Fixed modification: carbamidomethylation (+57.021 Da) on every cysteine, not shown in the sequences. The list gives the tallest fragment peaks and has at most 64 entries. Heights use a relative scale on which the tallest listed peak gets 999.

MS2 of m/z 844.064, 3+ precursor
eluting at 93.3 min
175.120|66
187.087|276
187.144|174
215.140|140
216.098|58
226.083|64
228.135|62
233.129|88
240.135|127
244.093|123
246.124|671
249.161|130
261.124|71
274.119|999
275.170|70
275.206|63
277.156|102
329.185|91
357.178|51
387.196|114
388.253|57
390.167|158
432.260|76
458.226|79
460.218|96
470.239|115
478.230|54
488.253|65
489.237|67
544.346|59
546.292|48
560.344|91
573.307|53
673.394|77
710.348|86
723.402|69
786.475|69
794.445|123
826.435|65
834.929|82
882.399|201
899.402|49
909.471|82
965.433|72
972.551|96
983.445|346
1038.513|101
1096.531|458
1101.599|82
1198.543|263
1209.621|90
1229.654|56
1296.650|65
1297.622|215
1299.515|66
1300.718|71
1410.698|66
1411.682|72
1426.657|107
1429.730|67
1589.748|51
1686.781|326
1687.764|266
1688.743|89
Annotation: 275.206 is y2 +KK, 560.344 is y5 +GDI, 723.402 is y6 +Y, 794.445 is y7 +A, 909.471 is y8 +D, 1038.513 is y9 +E, 1198.543 is y10 +C, 1297.622 is y11 +V, 1426.657 is y12 +E, 1686.781 is y14 +PY, 965.433 is y16(2+) +NE, 274.119 is b2 +SW, 488.253 is b4 +IT, 899.402 is y15-H2O(2+), 470.239 is b4-H2O, 246.124 is a2, 187.144 is int. IT-CO, 215.140 is int. IT, 216.098 is int. NE-CO, 226.083 is int. NE-H2O, 228.135 is int. IN, 233.129 is int. PY-CO, 244.093 is int. NE, 261.124 is int. PY, 329.185 is int. TIN, 357.178 is int. INE, 390.167 is int. EPY, 458.226 is int. TINE, 489.237 is int. PYEV
Rank 1: SWITINEPYEVCEDAYGDIKK (firm)
Mods: only the fixed ones | Molecular formula: C113H168N26O38S | Calculated monoisotopic mass: 2529.1734 Da | Protein: beta-glucosidase (692627, Q86D78) | Measured neutral mass: 2529.170 Da | Residues whose order the peaks leave open: S1-W2, I3-T4, N6-E7, P8-Y9, G17-I19
Likely co-fragmented peptide: LYNSILTGDYDSAVR, 2+, precursor 843.92. Ions: 175.120 is y1, 277.156 is b2, 432.260 is y4, 478.230 is b4, 710.348 is y6, 882.399 is y8, 983.445 is y9, 1096.531 is y10, 1209.621 is y11, 1296.650 is y12, 1410.698 is y13

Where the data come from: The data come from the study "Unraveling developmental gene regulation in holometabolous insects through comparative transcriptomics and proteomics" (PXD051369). Taxonomy: Bombyx mori. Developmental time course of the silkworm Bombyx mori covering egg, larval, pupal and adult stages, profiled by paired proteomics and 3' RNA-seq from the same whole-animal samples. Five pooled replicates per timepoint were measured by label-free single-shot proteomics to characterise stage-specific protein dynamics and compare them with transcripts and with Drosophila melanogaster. Recorded for this sample: material: whole animal; time: pupa, day 3 post-pupation; stage: pupa. The digest was prepared with trypsin. Instrument = Orbitrap Exploris 480; fragmentation = HCD.